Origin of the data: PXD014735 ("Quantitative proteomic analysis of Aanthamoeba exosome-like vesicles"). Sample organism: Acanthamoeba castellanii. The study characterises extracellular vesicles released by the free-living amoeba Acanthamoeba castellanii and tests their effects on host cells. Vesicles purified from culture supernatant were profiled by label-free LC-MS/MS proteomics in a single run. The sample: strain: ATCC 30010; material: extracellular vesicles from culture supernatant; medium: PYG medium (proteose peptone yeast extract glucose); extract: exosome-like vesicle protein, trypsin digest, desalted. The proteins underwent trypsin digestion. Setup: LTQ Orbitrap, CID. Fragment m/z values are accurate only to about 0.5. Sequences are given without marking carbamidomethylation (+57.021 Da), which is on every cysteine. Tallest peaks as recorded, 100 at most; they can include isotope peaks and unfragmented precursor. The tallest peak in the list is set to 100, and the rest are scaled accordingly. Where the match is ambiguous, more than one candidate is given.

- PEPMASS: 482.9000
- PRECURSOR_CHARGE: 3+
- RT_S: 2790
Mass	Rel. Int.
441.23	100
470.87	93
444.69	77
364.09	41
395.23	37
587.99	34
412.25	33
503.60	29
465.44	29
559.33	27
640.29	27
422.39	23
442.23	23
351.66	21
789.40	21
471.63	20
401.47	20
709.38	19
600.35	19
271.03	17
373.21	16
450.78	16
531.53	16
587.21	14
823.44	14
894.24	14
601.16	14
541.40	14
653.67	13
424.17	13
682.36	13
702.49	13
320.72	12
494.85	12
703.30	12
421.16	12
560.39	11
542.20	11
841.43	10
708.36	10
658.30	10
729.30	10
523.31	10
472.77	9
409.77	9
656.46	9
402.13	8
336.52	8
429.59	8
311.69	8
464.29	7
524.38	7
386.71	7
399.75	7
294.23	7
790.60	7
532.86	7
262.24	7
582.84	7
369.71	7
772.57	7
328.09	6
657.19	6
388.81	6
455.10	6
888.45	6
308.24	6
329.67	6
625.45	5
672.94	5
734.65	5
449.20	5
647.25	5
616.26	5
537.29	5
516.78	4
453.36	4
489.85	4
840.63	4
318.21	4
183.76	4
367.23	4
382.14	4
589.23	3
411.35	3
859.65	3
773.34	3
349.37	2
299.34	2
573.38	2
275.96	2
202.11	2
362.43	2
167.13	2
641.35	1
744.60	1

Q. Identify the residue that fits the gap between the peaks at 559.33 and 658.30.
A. Taking the difference yields 98.97, in agreement with valine (V), residue mass 99.07.

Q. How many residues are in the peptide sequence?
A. Length: 14 residues.

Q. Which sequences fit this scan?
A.
1) DGTTAIVSNFGLHD (99%)

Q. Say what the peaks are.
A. [(441.23, "y4"), (444.69, "y8^2"), (364.09, "b8-H2O^2"), (395.23, "y7^2"), (559.33, "b6"), (442.23, "y4 M+1"), (351.66, "y6^2"), (789.40, "y7"), (271.03, "y2"), (373.21, "b8^2"), (320.72, "b7-H2O^2"), (494.85, "b10-H2O^2"), (560.39, "b6 M+1"), (841.43, "b9-H2O"), (658.30, "b7"), (523.31, "b11-H2O^2"), (790.60, "y7 M+1"), (888.45, "y8"), (329.67, "b7^2")]